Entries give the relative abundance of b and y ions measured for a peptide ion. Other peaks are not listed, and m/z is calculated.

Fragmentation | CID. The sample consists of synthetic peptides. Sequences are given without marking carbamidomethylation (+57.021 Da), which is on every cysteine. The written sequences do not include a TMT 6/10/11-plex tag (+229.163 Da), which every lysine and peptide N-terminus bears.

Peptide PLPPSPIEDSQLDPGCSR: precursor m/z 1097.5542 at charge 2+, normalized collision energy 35
(440.307, 14) = b2
(576.256, 100) = y5
(691.283, 1) = y6
(721.445, 3) = b5
(737.336, 1) = y13^2+
(804.367, 1) = y7
(877.904, 5) = y16^2+
(931.581, 2) = b7
(932.425, 3) = y8
(1019.457, 18) = y9
(1060.624, 4) = b8
(1134.484, 3) = y10
(1175.651, 19) = b9
(1263.527, 1) = y11
(1390.742, 2) = b11
(1473.664, 4) = y13
(1503.826, 3) = b12
(1560.696, 2) = y14
(1618.853, 74) = b13
(1657.749, 3) = y15
(1754.801, 20) = y16

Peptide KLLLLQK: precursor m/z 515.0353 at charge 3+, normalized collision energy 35
(188.642, 4) = y1^2+
(294.218, 14) = b1^2+
(350.760, 52) = b2^2+
(376.276, 34) = y1
(407.302, 100) = b3^2+
(463.844, 84) = b4^2+
(478.839, 6) = y6^2+
(504.334, 48) = y2
(520.386, 24) = b5^2+
(584.415, 16) = b6^2+
(587.428, 4) = b1
(617.418, 54) = y3
(700.512, 4) = b2
(730.502, 28) = y4
(813.596, 6) = b3
(843.586, 8) = y5
(926.680, 6) = b4
(956.671, 4) = y6
(1039.764, 4) = b5

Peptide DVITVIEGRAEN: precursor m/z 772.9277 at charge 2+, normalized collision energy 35
(345.197, 26) = b1
(444.266, 26) = b2
(546.263, 27) = y5
(557.350, 25) = b3
(606.861, 24) = b9^2+
(642.380, 11) = b10^2+
(658.397, 18) = b4
(675.306, 6) = y6
(706.901, 100) = b11^2+
(757.466, 22) = b5
(788.390, 10) = y7
(870.550, 24) = b6
(887.458, 8) = y8
(988.506, 21) = y9
(999.592, 37) = b7
(1056.614, 2) = b8
(1101.590, 15) = y10
(1200.658, 13) = y11

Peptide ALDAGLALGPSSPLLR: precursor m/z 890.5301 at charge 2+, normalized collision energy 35
(301.207, 12) = b1
(413.743, 1) = y8^2+
(414.291, 12) = b2
(498.340, 8) = y4
(529.318, 91) = b3
(585.372, 4) = y5
(600.355, 14) = b4
(657.377, 20) = b5
(672.404, 1) = y6
(769.457, 24) = y7
(770.461, 39) = b6
(826.478, 55) = y8
(841.498, 47) = b7
(939.562, 27) = y9
(954.582, 38) = b8
(1010.599, 31) = y10
(1011.604, 35) = b9
(1123.683, 8) = y11
(1180.705, 25) = y12
(1195.688, 3) = b11
(1251.742, 100) = y13
(1282.720, 6) = b12
(1366.769, 20) = y14
(1479.853, 13) = y15
(1492.857, 2) = b14
(1605.941, 8) = b15

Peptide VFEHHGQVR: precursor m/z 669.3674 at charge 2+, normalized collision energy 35
(230.137, 44) = y4^2+
(274.187, 2) = y2
(329.239, 53) = b1
(367.196, 6) = y6^2+
(402.246, 7) = y3
(440.237, 3) = b5^2+
(459.267, 28) = y4
(468.748, 16) = b6^2+
(476.307, 26) = b2
(505.252, 8) = y8^2+
(532.777, 67) = b7^2+
(582.312, 44) = b8^2+
(596.326, 45) = y5
(605.350, 100) = b3
(733.385, 73) = y6
(742.409, 57) = b4
(862.428, 42) = y7
(879.467, 23) = b5
(936.489, 6) = b6
(1009.496, 87) = y8
(1064.547, 11) = b7
(1163.616, 25) = b8

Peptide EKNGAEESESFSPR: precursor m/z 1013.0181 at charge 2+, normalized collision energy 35
(359.204, 13) = y3
(506.272, 6) = y4
(593.304, 85) = y5
(608.832, 5) = b7^2+
(652.348, 3) = b8^2+
(716.471, 38) = b2
(722.347, 5) = y6
(760.386, 25) = b10^2+
(809.379, 93) = y7
(830.514, 35) = b3
(833.920, 100) = b11^2+
(877.436, 37) = b12^2+
(887.535, 10) = b4
(925.962, 28) = b13^2+
(938.421, 62) = y8
(958.572, 27) = b5
(1067.464, 11) = y9
(1087.615, 70) = b6
(1138.501, 11) = y10
(1195.523, 33) = y11
(1216.657, 78) = b7
(1303.689, 9) = b8
(1309.566, 30) = y12
(1432.732, 88) = b9
(1519.764, 11) = b10
(1666.832, 43) = b11
(1753.865, 26) = b12
(1850.917, 21) = b13

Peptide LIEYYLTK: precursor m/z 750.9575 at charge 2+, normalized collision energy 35
(343.254, 63) = b1
(376.276, 43) = y1
(377.239, 12) = y4^2+
(456.338, 38) = b2
(477.323, 36) = y2
(523.292, 2) = y6^2+
(579.834, 4) = y7^2+
(585.381, 100) = b3
(590.407, 38) = y3
(911.508, 35) = b5
(916.534, 62) = y5
(1024.592, 29) = b6
(1045.577, 59) = y6
(1125.639, 20) = b7
(1158.661, 54) = y7

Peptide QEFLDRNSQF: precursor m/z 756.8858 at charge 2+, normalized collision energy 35
(294.145, 1) = y2
(358.229, 11) = b1
(487.271, 20) = b2
(495.220, 1) = y4
(509.780, 9) = b6^2+
(513.754, 1) = y8^2+
(566.801, 8) = b7^2+
(578.275, 2) = y9^2+
(610.317, 10) = b8^2+
(634.340, 17) = b3
(651.321, 56) = y5
(674.346, 62) = b9^2+
(747.424, 100) = b4
(766.348, 4) = y6
(862.451, 58) = b5
(879.432, 8) = y7
(1018.552, 2) = b6
(1026.500, 19) = y8
(1132.595, 2) = b7
(1155.543, 12) = y9
(1219.627, 2) = b8

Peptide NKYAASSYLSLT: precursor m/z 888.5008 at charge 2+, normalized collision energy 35
(433.266, 1) = y4
(547.324, 4) = b6^2+
(590.840, 16) = b7^2+
(672.372, 46) = b8^2+
(701.471, 2) = b2
(728.914, 80) = b9^2+
(772.430, 100) = b10^2+
(828.972, 35) = b11^2+
(864.534, 2) = b3
(935.571, 4) = b4
(1006.609, 4) = b5
(1093.641, 3) = b6
(1180.673, 2) = b7
(1343.736, 3) = b8
(1456.820, 2) = b9

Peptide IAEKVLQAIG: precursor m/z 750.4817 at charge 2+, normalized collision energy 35
(343.254, 8) = b1
(414.291, 1) = b2
(500.334, 11) = b5^2+
(543.334, 5) = b3
(543.840, 3) = y8^2+
(556.876, 11) = b6^2+
(620.905, 28) = b7^2+
(656.424, 100) = b8^2+
(712.966, 75) = b9^2+
(957.629, 3) = y7
(999.660, 3) = b5
(1086.672, 2) = y8
(1112.744, 2) = b6
(1157.709, 4) = y9